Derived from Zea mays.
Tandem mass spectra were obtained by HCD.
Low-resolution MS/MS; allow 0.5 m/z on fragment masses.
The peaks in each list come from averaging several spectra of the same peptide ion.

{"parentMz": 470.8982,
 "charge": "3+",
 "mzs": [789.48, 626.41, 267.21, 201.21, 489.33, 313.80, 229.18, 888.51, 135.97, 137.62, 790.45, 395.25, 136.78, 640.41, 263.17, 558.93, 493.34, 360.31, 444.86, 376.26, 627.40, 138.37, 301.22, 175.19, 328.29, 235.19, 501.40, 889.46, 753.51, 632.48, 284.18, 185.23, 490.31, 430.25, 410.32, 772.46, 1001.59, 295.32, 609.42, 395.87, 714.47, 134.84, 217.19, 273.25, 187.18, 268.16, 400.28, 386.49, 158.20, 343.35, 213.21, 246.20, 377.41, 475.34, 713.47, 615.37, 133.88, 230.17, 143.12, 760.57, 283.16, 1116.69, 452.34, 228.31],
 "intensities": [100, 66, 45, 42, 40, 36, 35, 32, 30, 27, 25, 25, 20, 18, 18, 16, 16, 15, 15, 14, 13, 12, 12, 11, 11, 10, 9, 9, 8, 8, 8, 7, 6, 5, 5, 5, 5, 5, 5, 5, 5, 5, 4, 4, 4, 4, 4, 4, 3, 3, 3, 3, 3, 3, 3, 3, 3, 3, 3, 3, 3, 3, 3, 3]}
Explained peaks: 135.97 -> imm(Y) | 158.20 -> y1-NH3 | 175.19 -> y1 | 228.31 -> y2-H2O | 229.18 -> y2-NH3 | 246.20 -> y2 | 267.21 -> a2 | 295.32 -> b2 | 313.80 -> y5^2+ | 343.35 -> y3-NH3 | 360.31 -> y3 | 395.25 -> y6^2+ | 410.32 -> b3 | 444.86 -> y7^2+ | 489.33 -> y4 | 490.31 -> y4 iso1 | 501.40 -> y8^2+ | 558.93 -> y9^2+ | 626.41 -> y5 | 627.40 -> y5 iso1 | 632.48 -> y10^2+ | 772.46 -> y6-NH3 | 789.48 -> y6 | 790.45 -> y6 iso1 | 888.51 -> y7 | 889.46 -> y7 iso1 | 1001.59 -> y8 | 1116.69 -> y9
Proposed peptide: FFDLVYHENAR (prob. 99%)
Modified residues: none
Chemical formula: C66H91N17O18
Bonds covered: 10 of 10
Order not shown by the fragments: none